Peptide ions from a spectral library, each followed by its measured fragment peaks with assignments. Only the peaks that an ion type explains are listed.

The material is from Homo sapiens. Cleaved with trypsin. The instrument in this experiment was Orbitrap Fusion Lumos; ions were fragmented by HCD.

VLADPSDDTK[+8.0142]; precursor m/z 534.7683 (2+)
137.116|0.04 <y1-H2O>
185.165|0.69 <a2>
213.159|0.36 <b2>
256.174|0.09 <y2>
284.197|0.04 <b3>
300.155|0.04 <LAD internal>
335.661|0.05 <y6^2>
371.202|0.05 <y3>
399.224|0.04 <b4>
415.146|0.13 <DPSD internal>
486.230|0.04 <y4>
516.192|0.04 <PSDDT internal>
573.263|0.05 <y5>
652.304|0.07 <y6-H2O>
670.315|1.00 <y6>
785.343|0.19 <y7>
856.379|0.70 <y8>
969.462|0.13 <y9>
Confidence: 0.99

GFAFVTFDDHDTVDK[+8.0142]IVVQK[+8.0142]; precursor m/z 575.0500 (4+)
120.081|0.93 <F immonium>
137.116|0.12 <y1-H2O>
173.128|0.14 <VT-CO internal>
177.102|1.00 <a2>
191.118|0.38 <FA-CO internal>
201.123|0.14 <VT internal>
205.097|0.33 <b2>
219.113|0.31 <FA internal>
219.149|0.24 <FV-CO internal>
228.135|0.08 <VQ internal>
247.144|0.09 <FV internal>
265.175|0.07 <y2-H2O>
266.158|0.08 <y2-NH3>
276.134|0.16 <b3>
283.186|0.08 <y2>
382.255|0.12 <y3>
481.322|0.14 <y4>
558.961|0.07 <y14^3>
592.642|0.14 <y15^3>
625.666|0.06 <y16^3>
649.374|0.11 <y11^2>
706.889|0.06 <y12^2>
764.406|0.15 <y13^2>
837.940|0.28 <y14^2>
879.453|0.10 <y15-H2O^2>
888.465|0.63 <y15^2>
938.000|0.20 <y16^2>
938.499|0.25 <y16^2 M+1>
Confidence: 0.99

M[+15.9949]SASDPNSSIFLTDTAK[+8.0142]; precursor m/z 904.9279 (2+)
137.116|0.07 <y1-H2O>
207.079|0.07 <a2>
235.075|0.42 <b2>
306.112|0.30 <b3>
327.211|0.07 <y3>
375.130|0.08 <b4-H2O>
442.239|0.06 <y4>
490.158|0.13 <b5-H2O>
508.166|0.13 <b5>
543.285|0.15 <y5>
651.352|0.07 <y12^2>
656.366|0.08 <y6>
803.442|0.27 <y7>
895.933|0.11 <precursor-H2O^2>
896.414|0.07 <precursor-NH3^2>
916.520|0.11 <y8>
1003.573|0.13 <y9>
1090.590|0.15 <y10>
1204.647|0.07 <y11>
1283.672|0.09 <y12-H2O>
1284.648|0.09 <y12-NH3>
1301.686|1.00 <y12>
1416.708|0.14 <y13>
1503.737|0.27 <y14>
1574.789|0.08 <y15>
Confidence: 0.99

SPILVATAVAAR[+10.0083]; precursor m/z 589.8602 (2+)
157.097|0.17 <a2>
171.113|0.03 <VA internal>
183.149|0.11 <PI-CO internal>
185.092|0.23 <b2>
185.127|0.08 <y1>
185.164|0.06 <LV-CO internal>
199.180|0.08 <IL-CO internal>
211.144|0.11 <PI internal>
213.159|0.03 <LV internal>
227.176|0.08 <IL internal>
242.152|0.04 <AVA internal>
280.166|0.10 <b3-H2O>
298.177|0.45 <b3>
324.229|0.08 <PIL internal>
327.203|0.03 <y3>
383.267|0.10 <a4>
393.252|0.05 <b4-H2O>
411.261|0.34 <b4>
426.270|0.07 <y4>
482.333|0.04 <a5>
497.308|0.11 <y5>
510.329|0.10 <b5>
598.356|0.30 <y6>
669.393|0.89 <y7>
750.449|0.03 <y8-H2O>
768.462|1.00 <y8>
881.546|0.80 <y9>
994.630|0.22 <y10>
Confidence: 0.99